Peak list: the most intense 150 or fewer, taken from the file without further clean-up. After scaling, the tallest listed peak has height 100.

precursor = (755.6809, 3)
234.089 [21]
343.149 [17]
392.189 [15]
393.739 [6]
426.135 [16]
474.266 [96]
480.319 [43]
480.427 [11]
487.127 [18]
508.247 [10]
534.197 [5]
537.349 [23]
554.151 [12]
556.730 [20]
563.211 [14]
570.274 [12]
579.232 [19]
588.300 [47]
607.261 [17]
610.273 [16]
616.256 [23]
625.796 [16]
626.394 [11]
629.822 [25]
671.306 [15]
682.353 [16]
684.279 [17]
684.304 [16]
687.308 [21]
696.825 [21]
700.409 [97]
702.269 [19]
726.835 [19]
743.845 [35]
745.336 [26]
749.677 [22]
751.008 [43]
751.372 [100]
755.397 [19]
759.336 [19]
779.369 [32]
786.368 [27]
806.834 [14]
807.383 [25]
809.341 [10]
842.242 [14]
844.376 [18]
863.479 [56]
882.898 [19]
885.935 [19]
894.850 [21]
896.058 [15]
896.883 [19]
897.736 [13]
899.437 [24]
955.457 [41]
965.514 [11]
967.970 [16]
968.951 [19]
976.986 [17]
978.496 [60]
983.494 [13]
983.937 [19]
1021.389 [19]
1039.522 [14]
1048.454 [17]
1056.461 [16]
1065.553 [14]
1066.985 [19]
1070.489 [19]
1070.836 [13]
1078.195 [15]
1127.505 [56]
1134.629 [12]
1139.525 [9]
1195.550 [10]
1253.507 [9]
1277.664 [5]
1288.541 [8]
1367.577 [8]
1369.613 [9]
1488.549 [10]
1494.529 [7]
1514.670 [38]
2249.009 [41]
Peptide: RIPLGYYDC(cam)GDGFYNPTTR
Reliability: 0.99
Mods: carbamidomethylation on C9
Elemental formula: C101H145N27O31S
Calculated monoisotopic mass: 2264.0321 Da
Precursor error: -4.9 ppm
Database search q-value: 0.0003
Protein match: MORN repeat-containing protein 5 (Morn5, Q9DAI9)
Protein's organism: Mus musculus
Order taken from the database: R1-G5, P16-R19
Assignments:
| m/z | ion |
|---|---|
| 474.266 | y4 |
| 588.300 | y5 |
| 751.372 | y6 |
| 955.457 | y8 |
| 1070.489 | y9 |
| 1127.505 | y10 |
| 537.349 | b5 |
| 700.409 | b6 |
| 863.479 | b7 |
| 978.496 | b8 |
| 1195.550 | b10 |
| 684.304 | b12++ |
| 1514.670 | b13 |
| 749.677 | p-H2O+++ |

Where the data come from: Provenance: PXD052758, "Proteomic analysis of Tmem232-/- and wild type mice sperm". The biological material was derived from Mus musculus. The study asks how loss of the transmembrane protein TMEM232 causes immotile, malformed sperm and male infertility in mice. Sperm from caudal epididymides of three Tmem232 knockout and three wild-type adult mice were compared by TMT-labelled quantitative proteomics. Conditions of this sample: material: sperm from caudal epididymis; time: 8 weeks old; multiplexed genotypes: Tmem232 knockout and wild type. The proteins underwent trypsin digestion. Instrument of acquisition: timsTOF Pro. The peak lists were processed by MaxQuant, which moves fragments of known charge to their 1+ m/z.